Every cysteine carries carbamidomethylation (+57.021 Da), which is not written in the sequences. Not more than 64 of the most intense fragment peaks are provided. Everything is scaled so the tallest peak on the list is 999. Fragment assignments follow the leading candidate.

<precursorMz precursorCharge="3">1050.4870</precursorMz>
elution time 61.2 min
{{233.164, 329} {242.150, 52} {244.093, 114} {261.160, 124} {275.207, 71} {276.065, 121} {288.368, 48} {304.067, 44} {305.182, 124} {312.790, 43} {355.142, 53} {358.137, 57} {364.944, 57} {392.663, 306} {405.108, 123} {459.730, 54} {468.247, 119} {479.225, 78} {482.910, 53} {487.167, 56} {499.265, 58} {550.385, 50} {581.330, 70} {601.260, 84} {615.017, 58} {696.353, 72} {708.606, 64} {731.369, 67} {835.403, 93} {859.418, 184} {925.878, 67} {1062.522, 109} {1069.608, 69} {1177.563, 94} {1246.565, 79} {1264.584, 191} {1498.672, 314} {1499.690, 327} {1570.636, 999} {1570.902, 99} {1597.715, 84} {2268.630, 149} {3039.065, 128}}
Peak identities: 275.207 is y(2)+, 835.403 is y(7)+, 1062.522 is y(9)+, 1177.563 is y(10)+, 1264.584 is y(11)+, 1498.672 is y(13)+, 261.160 is b(2)+, 731.369 is b(6)+, 1246.565 is y(11)-H2O+, 601.260 is b(5)-NH3+, 233.164 is a(2)+, 358.137 is internal DQN, 405.108 is internal CDE
Candidate: FLDQNIGSFAENTDVSFSDVQGCDEVKK
Conf.: fairly confident
Modifications: only the fixed ones; Theoretical neutral mass: 3148.4295 Da; Precursor mass error: +3.1 ppm; Backbone bonds with an ion: 8 of 27; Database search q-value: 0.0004; Precursor neutral mass: 3148.439 Da; Residues the ladder does not order: F1-L2, D3-I6, G7-V15, S16-F17, V20-Q21, G22-V26

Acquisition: Species of origin: Schistosoma mansoni. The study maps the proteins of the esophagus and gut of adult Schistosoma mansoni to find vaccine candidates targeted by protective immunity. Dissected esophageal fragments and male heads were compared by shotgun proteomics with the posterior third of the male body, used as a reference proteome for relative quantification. The sample: material: esophageal fragment; time: adult, 45 days after mouse infection. The sample was digested using trypsin.